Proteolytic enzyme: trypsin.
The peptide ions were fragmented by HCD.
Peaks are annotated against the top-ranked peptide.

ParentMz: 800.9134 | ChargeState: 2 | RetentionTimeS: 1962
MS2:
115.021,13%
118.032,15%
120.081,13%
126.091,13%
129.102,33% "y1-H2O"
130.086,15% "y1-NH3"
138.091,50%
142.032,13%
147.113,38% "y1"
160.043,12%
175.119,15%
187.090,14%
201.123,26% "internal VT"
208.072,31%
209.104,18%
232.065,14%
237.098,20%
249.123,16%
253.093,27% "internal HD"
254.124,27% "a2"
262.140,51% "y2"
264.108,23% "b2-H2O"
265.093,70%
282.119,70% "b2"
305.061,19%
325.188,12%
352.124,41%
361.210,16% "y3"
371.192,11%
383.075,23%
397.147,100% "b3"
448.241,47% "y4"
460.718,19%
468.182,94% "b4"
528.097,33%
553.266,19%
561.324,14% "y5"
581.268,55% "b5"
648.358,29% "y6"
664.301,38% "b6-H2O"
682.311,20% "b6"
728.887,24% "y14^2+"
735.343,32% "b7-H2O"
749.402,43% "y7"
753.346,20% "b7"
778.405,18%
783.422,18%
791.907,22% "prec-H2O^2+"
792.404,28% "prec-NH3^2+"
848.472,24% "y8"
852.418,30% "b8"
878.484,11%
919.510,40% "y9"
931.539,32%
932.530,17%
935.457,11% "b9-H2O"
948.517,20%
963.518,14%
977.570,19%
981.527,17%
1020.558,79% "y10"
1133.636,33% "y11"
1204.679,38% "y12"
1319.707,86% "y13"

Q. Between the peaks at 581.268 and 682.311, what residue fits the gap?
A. The distance between the peaks is 101.043, which fits the residue mass of threonine (T), 101.048.

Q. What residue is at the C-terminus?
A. The residue is lysine (K).

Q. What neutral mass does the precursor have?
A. 1599.812 Da [(m/z − 1.00728) × 2].

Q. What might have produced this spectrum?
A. [Carbamidomethyl]-SHDALTAVTSLSVDK (confidence 85%); or none of these (confidence 15%)

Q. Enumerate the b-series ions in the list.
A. b2, b3, b4, b5, b6, b7 and b8.